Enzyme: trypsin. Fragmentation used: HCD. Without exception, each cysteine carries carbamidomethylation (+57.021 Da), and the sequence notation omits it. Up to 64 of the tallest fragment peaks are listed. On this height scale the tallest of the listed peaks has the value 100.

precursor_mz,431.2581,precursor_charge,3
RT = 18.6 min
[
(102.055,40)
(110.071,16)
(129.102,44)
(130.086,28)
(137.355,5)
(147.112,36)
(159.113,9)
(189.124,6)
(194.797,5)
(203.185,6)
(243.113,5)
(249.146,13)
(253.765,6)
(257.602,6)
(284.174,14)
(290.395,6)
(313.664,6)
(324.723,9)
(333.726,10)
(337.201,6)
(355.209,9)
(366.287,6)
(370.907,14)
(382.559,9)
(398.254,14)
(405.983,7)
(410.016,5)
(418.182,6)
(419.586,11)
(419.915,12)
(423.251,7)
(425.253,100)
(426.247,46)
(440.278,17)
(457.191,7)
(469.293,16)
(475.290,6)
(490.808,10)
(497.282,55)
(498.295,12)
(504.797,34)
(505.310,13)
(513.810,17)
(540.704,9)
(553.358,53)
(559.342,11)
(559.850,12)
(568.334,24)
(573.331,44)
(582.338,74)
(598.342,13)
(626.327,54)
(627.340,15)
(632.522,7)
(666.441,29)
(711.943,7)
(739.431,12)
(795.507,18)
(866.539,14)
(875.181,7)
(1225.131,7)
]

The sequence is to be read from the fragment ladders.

Precursor (3+) at m/z 431.2581: neutral mass 1290.752 Da.

The y series goes from the C-terminus, and its starting value is water plus a proton (19.018):
y1 147.112: +128.094 = K
y2 284.174: +137.062 = H
y3 440.278: +156.104 = R
y4 553.358: +113.080 = L/I
y5 666.441: +113.083 = L/I
MH+ - last y ion: 625.32 = an unassigned stretch

b series, N-terminal residue first, counted from a proton (1.007):
b 355.209: +354.202 = an unassigned stretch
b 426.247: +71.038 = A
b 497.282: +71.035 = A
b 626.327: +129.045 = E

Combined: [354.202]AAELLRHK. These steps give only the mass of each gap. I and L are not distinguished.

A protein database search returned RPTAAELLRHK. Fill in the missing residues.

The gap of 354.202 is RPT, calculated 354.202.
The peptide's calculated mass is 1290.752 Da.

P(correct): 0.99
Peak labels:
- 425.253: parent-H2O+++
- 497.282: b5
- 626.327: b6
- 553.358: y4
- 426.247: b4
- 573.331: b10++
- 129.102: y1-H2O
- 102.055: Imm-E
- 147.112: y1
- 504.797: b9++
- 666.441: y5
- 130.086: y1-NH3
- 568.334: y10++
- 440.278: y3
- 110.071: Imm-H
- 284.174: y2
- 398.254: a4
- 249.146: b5++
- 333.726: y5++
- 355.209: b3
- 423.251: y3-NH3
- 337.201: b3-H2O
- 313.664: b6++